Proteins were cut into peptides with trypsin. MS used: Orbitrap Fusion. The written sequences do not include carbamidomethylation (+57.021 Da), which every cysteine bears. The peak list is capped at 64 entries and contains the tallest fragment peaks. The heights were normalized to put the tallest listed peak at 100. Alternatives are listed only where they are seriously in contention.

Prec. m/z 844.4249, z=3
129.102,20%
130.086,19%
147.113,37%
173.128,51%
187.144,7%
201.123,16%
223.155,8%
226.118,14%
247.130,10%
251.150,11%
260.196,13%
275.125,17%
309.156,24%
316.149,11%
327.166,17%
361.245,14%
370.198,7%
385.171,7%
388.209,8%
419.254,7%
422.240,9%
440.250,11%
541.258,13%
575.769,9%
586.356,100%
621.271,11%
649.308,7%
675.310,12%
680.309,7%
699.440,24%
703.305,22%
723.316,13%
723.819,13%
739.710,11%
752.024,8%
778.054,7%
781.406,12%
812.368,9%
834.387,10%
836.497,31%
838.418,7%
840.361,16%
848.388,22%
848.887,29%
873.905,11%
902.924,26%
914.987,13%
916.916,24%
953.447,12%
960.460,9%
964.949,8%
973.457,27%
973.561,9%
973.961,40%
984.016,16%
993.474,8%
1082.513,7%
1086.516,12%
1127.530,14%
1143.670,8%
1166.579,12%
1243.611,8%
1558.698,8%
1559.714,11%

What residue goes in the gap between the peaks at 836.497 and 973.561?
For a gap of 137.064, the match is histidine (H), with residue mass 137.059.

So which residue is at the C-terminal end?
Lysine, i.e. K.

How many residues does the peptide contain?
It has 21 residues.

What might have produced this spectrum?
1. SLDSYHHLQCFGIHHLPQTIK	very high, 99%

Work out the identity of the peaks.
147.113 y1, 260.196 y2, 361.245 y3, 586.356 y5, 699.440 y6, 836.497 y7, 973.561 y8, 1143.670 y10, 914.987 y15²⁺, 201.123 b2, 316.149 b3, 703.305 b6, 840.361 b7, 953.447 b8, 541.258 b9²⁺, 621.271 b10²⁺, 723.316 b12²⁺, 1558.698 b13, 848.388 b14²⁺, 916.916 b15²⁺, 973.457 b16²⁺, 129.102 y1-H2O, 130.086 y1-NH3, 781.406 y13-NH3²⁺, 385.171 b4-H2O, 964.949 b16-NH3²⁺, 1127.530 b19-H2O²⁺, 173.128 a2, 675.310 a6, 812.368 a7, 838.418 parent-H2O³⁺, 223.155 internal HL-CO, 226.118 internal PQ, 247.130 internal HH-CO, 251.150 internal HL, 275.125 internal HH, 309.156 internal PQT-H2O, 327.166 internal PQT, 388.209 internal HHL, 440.250 internal LPQT, 723.819 b12²⁺ M+1, 848.887 b14²⁺ M+1, 973.961 b16²⁺ M+1, 1559.714 b13 M+1

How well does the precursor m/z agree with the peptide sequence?
Theoretical m/z 844.4253; mass error -0.4 ppm.